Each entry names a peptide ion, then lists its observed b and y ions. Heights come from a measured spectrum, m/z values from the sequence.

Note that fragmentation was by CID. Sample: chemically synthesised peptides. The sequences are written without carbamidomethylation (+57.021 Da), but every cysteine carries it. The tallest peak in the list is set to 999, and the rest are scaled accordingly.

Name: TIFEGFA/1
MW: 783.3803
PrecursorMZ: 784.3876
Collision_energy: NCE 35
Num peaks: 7
294.14 20 y3
362.21 30 b3
423.19 81 y4
491.25 131 b4
548.27 151 b5
570.26 414 y5
695.34 999 b6

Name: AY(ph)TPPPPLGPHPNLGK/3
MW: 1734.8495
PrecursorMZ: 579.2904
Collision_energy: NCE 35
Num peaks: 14
216.13 20 y4^2
315.07 150 b2
381.72 20 y7^2
410.23 20 y8^2
416.12 290 b3
515.30 20 y10^2
528.31 10 y5
563.82 120 y11^2
610.23 10 b5
612.35 300 y12^2
660.87 999 y13^2
711.40 240 y14^2
762.43 10 y7
819.45 20 y8

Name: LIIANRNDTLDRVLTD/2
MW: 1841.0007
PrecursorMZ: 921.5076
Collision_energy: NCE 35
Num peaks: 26
340.26 20 b3
411.30 10 b4
506.28 20 b9^2
524.27 10 y9^2
525.34 10 b5
603.35 969 y5
659.34 50 y11^2
681.44 100 b6
698.39 340 b12^2
716.36 40 y12^2
718.37 70 y6
747.92 130 b13^2
751.88 20 y13^2
795.48 70 b7
804.47 240 b14^2
808.42 90 y14^2
831.46 70 y7
854.99 589 b15^2
864.97 200 y15^2
910.51 380 b8
932.50 529 y8
1011.56 30 b9
1047.53 70 y9
1124.64 60 b10
1161.57 70 y10
1239.67 999 b11

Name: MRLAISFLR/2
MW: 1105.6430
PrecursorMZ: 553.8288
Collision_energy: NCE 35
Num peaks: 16
175.12 210 y1
261.66 10 y4^2
288.20 240 y2
401.23 70 b3
410.26 30 y7^2
435.27 50 y3
466.77 10 b8^2
472.27 60 b4
488.31 90 y8^2
522.30 320 y4
585.35 140 b5
635.39 180 y5
672.39 100 b6
706.42 330 y6
819.51 999 y7
932.54 360 b8

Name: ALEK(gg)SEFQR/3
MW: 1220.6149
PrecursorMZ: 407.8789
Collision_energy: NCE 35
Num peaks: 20
175.12 20 y1
185.13 170 b2
225.63 60 y3^2
278.66 30 b4^2
303.18 60 y2
314.17 30 b3
322.17 20 b5^2
333.66 30 y5^2
386.70 170 b6^2
450.25 280 y3
454.73 150 y6^2
460.23 30 b7^2
519.25 999 y7^2
524.26 20 b8^2
556.31 40 b4
575.80 50 y8^2
579.29 40 y4
643.34 20 b5
666.32 30 y5
772.38 20 b6

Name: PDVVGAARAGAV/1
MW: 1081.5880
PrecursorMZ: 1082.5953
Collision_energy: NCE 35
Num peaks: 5
766.42 40 b8
771.45 70 y9
870.52 999 y10
965.52 30 b11
985.54 20 y11

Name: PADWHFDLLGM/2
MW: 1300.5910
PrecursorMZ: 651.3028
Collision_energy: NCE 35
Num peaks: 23
207.08 140 y2
284.12 120 b3
320.16 130 y3
377.67 20 b6^2
433.25 80 y4
435.18 280 b7^2
470.20 60 b4
491.72 689 b8^2
548.27 999 y5
567.26 150 y9^2
576.78 400 b10^2
602.78 30 y10^2
607.26 330 b5
695.34 150 y6
754.33 290 b6
832.40 120 y7
869.36 310 b7
982.44 789 b8
1018.48 100 y8
1095.53 849 b9
1133.51 130 y9
1152.55 240 b10
1204.55 40 y10

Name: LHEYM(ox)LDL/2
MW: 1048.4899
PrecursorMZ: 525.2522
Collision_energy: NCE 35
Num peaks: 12
247.13 190 y2
251.15 20 b2
360.21 80 y3
380.19 20 b3
402.19 30 b6^2
459.70 999 b7^2
507.25 80 y4
543.26 30 b4
690.29 220 b5
799.35 20 y6
803.38 320 b6
918.40 509 b7

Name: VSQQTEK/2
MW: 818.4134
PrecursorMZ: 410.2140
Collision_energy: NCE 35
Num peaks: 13
147.11 55 y1
187.11 307 b2
276.16 66 y2
315.17 22 b3
317.16 230 y5^2
360.68 143 y6^2
377.20 132 y3
443.22 33 b4
505.26 285 y4
544.27 33 b5
633.32 999 y5
673.32 77 b6
720.35 702 y6

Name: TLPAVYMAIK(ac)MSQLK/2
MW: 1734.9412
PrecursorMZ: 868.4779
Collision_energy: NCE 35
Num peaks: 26
260.20 40 y2
388.26 200 y3
475.29 300 y4
482.30 60 b5
606.33 310 y5
627.83 50 y10^2
645.36 70 b6
677.37 20 y11^2
712.89 30 y12^2
738.88 10 b13^2
761.41 999 y13^2
776.40 709 b7
795.43 50 b14^2
817.95 10 y14^2
847.44 70 b8
889.52 160 y7
960.52 210 b9
1091.60 130 y9
1130.63 160 b10
1254.66 230 y10
1261.67 200 b11
1348.70 220 b12
1353.73 30 y11
1476.76 120 b13
1521.82 40 y13
1589.84 190 b14

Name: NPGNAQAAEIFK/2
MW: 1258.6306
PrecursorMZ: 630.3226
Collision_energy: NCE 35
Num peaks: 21
212.10 30 b2
269.12 20 b3
294.18 80 y2
383.17 40 b4
407.27 80 y3
454.20 60 b5
524.77 30 y10^2
536.31 100 y4
573.30 999 y11^2
582.26 30 b6
607.34 110 y5
653.30 20 b7
678.38 190 y6
724.34 30 b8
806.44 210 y7
853.38 40 b9
877.48 200 y8
966.46 50 b10
991.52 160 y9
1048.54 110 y10
1113.53 30 b11